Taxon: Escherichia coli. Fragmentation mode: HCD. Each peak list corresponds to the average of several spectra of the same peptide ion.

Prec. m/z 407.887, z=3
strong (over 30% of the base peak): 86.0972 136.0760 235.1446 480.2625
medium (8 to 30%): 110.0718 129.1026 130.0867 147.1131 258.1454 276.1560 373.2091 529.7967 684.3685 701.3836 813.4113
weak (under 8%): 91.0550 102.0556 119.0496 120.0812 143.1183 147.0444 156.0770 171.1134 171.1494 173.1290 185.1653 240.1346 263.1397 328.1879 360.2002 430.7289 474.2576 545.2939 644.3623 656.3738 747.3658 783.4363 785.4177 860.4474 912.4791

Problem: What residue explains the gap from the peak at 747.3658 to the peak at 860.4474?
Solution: That is a gap of 113.0816, so it matches leucine or isoleucine (L/I) (residue mass 113.0841).

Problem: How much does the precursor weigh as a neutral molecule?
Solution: 1220.639 Da, which is the difference m/z − 1.00728 multiplied by 3.

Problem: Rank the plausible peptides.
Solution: YVVIREGEEK
Conf.: 0.99
Close rivals: none close

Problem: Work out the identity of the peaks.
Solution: 86.10 imm. L/I | 102.06 imm. E | 129.10 y1-H2O+ | 130.09 y1-NH3+ | 136.08 imm. Y | 147.11 y1+ | 235.14 a2+ | 258.15 y2-H2O+ | 263.14 b2+ | 276.16 y2+ | 430.73 y7++ | 480.26 y8++ | 529.80 y9++ | 747.37 y6+ | 860.45 y7+